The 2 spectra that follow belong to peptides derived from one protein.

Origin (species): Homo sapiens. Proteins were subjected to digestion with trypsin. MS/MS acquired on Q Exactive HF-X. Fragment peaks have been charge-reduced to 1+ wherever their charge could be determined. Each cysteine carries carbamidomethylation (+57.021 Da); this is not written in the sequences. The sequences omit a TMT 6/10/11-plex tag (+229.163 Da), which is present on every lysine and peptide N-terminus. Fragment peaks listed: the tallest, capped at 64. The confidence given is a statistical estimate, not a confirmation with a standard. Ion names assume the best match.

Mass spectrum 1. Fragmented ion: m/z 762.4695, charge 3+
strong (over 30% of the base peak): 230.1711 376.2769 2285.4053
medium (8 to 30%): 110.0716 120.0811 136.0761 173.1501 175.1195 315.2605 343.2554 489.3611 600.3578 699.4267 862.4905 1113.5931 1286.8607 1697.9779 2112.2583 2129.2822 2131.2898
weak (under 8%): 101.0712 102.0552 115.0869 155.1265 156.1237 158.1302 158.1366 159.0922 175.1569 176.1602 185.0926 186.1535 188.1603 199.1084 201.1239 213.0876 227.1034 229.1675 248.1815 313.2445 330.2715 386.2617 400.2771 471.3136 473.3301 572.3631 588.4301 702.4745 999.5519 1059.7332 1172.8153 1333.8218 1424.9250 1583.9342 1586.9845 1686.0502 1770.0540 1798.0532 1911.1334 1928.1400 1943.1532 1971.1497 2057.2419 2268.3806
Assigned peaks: 230.17 cleaved tag | 2285.41 parent | 376.28 y1 | 110.07 imm. H | 136.08 imm. Y | 600.36 b4 | 343.26 b1 | 699.43 b5 | 489.36 y2 | 315.26 a1 | 862.49 b6 | 1697.98 b11 | 1286.86 y7 | 1113.59 b8 | 702.47 y4 | 1943.15 y13 | 1798.05 y11-NH3 | 999.55 b7 | 1172.82 y6 | 102.06 imm. E | 1059.73 y5 | 1586.98 y9 | 400.28 b2 | 471.31 b3 | 1583.93 b10 | 588.43 y3 | 1686.05 y10 | 572.36 a4
Shortlist:
1) IGAEVYHNLKNVIK, 99%

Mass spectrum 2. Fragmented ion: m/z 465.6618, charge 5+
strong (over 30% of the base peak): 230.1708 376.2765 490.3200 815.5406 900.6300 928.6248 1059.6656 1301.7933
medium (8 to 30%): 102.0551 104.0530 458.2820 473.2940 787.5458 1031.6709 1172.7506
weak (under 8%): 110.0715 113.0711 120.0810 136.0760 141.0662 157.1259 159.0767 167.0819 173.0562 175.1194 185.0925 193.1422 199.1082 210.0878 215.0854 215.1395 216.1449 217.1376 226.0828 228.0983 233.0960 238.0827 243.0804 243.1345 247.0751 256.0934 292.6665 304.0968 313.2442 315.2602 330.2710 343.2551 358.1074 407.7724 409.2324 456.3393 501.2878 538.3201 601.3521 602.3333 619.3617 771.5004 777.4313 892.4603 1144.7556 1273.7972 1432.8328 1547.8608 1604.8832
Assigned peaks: 928.62 b4 | 1059.67 b5 | 815.54 b3 | 900.63 a4 | 230.17 cleaved tag | 1301.79 b7 | 490.32 y2 | 376.28 y1 | 1031.67 a5 | 1172.75 b6 | 104.05 imm. M | 102.06 imm. E | 458.28 b2 | 473.29 y2-NH3 | 787.55 a3 | 619.36 y3 | 1547.86 b9 | 343.26 b1 | 1144.76 a6 | 243.13 int IE | 1273.80 a7 | 215.14 int IE-CO | 1604.88 b10 | 601.35 y3-H2O | 602.33 y3-NH3 | 777.43 y5 | 247.08 int MD | 315.26 a1 | 1432.83 b8 | 159.08 int GT | 892.46 y6 | 173.06 int DG | 304.10 int MDG | 141.07 int GT-H2O
Shortlist:
1) IDKLMIEMDGTENK, 99%

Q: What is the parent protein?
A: Alpha-enolase (ENO1, P06733).

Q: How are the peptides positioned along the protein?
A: IDKLMIEMDGTENK (90-103), IGAEVYHNLKNVIK (184-197).

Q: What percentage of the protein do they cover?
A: Of 434 residues, they cover 28 (6%).